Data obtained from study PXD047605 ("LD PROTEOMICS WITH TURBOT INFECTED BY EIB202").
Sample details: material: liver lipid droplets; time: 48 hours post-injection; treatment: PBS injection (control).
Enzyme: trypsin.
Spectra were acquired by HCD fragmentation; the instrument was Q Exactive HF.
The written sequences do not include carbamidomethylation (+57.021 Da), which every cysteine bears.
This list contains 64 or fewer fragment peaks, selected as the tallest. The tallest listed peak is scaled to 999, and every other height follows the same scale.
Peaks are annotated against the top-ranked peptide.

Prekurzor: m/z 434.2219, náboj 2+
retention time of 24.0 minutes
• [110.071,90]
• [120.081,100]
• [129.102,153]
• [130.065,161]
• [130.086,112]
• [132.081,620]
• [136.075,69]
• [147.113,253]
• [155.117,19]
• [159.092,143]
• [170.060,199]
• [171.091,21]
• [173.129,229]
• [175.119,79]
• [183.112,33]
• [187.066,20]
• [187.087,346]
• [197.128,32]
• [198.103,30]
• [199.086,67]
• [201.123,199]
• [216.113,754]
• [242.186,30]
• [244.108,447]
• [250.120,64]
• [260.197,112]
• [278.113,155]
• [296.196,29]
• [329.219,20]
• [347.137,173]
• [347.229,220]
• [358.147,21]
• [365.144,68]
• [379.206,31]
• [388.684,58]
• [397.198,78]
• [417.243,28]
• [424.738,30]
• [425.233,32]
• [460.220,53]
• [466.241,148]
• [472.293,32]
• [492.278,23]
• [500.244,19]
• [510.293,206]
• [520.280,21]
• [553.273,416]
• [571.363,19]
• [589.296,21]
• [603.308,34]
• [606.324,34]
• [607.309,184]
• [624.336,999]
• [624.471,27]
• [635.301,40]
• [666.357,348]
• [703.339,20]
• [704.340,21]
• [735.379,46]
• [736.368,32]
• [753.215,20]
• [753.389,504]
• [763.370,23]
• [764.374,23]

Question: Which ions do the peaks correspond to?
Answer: y1 147.113 | y2 260.197 | y3 347.229 | y4 510.293 | y5 624.336 | b2 244.108 | y1-H2O 129.102 | y1-NH3 130.086 | y2-H2O 242.186 | y3-H2O 329.219 | y4-H2O 492.278 | y5-H2O 606.324 | y5-NH3 607.309 | y6-NH3 2+ 397.198 | a2 216.113 | int SL-CO 173.129 | int SL-H2O 183.112 | int SL 201.123 | int NY-CO 250.120 | int NY 278.113 | int NYS-H2O 347.137 | int NYS 365.144 | immonium Y 136.075 | immonium W 159.092

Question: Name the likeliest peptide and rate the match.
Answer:
#1 GWNYSLK (0.99)